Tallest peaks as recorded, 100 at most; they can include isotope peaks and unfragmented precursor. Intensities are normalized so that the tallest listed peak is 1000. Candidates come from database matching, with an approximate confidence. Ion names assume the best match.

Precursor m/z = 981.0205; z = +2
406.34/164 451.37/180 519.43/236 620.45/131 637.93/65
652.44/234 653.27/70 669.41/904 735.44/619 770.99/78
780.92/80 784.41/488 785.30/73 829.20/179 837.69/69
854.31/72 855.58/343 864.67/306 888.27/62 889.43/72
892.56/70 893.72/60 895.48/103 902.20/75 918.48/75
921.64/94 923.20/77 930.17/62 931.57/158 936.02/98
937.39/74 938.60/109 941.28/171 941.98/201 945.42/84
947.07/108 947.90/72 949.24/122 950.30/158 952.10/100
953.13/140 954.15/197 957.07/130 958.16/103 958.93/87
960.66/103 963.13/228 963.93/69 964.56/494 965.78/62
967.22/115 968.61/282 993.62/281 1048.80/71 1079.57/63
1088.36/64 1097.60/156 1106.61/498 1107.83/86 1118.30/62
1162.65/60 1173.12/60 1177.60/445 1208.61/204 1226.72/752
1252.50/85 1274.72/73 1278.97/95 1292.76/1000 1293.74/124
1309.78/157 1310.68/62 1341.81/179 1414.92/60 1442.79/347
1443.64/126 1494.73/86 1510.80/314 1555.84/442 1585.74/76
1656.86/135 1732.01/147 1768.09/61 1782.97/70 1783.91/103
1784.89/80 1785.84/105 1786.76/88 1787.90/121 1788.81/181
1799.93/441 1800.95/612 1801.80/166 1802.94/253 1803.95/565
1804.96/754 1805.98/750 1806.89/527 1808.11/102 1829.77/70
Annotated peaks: 406.34 (b_1), 451.37 (y_1), 519.43 (b_2), 620.45 (b_3), 652.44 (y_2-NH3), 653.27 (y_2-NH3 isotope), 669.41 (y_2), 735.44 (b_4), 784.41 (y_3), 785.30 (y_3 isotope), 855.58 (y_4), 864.67 (b_5), 968.61 (y_5), 993.62 (b_6), 1079.57 (y_6-H2O), 1097.60 (y_6), 1106.61 (b_7), 1177.60 (b_8), 1226.72 (y_7), 1274.72 (b_9-H2O), 1292.76 (b_9), 1293.74 (b_9 isotope), 1341.81 (y_8), 1442.79 (y_9), 1443.64 (y_9 isotope), 1510.80 (b_10), 1555.84 (y_10)
First choice: [TMTpro]-TLTDEELADW[Dioxidation]K[TMTpro]
Match confidence: very likely, 90%
Could also be: none
PTMs: a TMTpro tag on the N-terminus, dioxidation on W10 and a TMTpro tag on K11
Molecular formula: C74[13C]14H139N15[15N]4O30
Mass error: -1.1 ppm
Bond coverage: 10 of 10
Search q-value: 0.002
Protein match: Signal transducer and activator of transcription 3 (STAT3, P40763)
Precursor neutral mass: 1960.026 Da

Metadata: Sampled organism(s): Homo sapiens. Sample details: strain: HEK293T; material: cell lysate, soluble fraction after heating; treatment: thermal gradient 42-62 °C (PISA); fraction: 2. The peptides come from proteins digested with trypsin. Acquisition details: instrument Orbitrap Eclipse, fragmentation CID. Low-resolution MS/MS; allow 0.5 m/z on fragment masses.